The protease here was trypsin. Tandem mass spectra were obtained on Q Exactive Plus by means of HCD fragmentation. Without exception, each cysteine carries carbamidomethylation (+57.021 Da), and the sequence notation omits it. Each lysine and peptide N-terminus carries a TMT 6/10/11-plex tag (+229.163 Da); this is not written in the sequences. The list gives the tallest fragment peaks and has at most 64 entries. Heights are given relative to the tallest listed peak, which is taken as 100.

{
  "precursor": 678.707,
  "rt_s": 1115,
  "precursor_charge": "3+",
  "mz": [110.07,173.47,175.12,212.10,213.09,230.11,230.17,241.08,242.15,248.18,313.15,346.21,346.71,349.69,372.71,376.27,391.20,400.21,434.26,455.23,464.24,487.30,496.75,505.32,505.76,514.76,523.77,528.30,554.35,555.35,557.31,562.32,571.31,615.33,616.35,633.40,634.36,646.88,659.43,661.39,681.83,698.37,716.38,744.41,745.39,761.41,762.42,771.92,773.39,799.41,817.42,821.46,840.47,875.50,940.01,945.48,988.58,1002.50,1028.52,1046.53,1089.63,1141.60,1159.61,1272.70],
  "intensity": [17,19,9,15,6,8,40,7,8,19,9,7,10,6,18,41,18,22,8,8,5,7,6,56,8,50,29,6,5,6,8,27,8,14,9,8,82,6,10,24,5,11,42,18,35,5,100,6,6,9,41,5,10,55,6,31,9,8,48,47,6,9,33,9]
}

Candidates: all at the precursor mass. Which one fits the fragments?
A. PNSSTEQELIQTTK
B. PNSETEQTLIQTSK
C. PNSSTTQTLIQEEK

The answer is PNSSTTQTLIQEEK, option C. Matches (b and y ions) = 4 for A, 3 for B and 15 for C.

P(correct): 0.99
Fragment annotation: internal TQ-18 at 212.10, internal TQ at 230.11, cleaved tag at 230.17, internal IQ at 242.15, y4-18^2 at 372.71, y1 at 376.27, y2-18 at 487.30, y2 at 505.32, b3 at 528.30, b4 at 615.33, y3-18 at 616.35, y3 at 634.36, b5-18 at 698.37, b5 at 716.38, y4-18 at 744.41, y4-17 at 745.39, y4 at 762.42, b6-18 at 799.41, b6 at 817.42, y5 at 875.50, b7 at 945.48, y6 at 988.58, b8-18 at 1028.52, b8 at 1046.53, y7 at 1089.63, b9-18 at 1141.60, b9 at 1159.61, b10 at 1272.70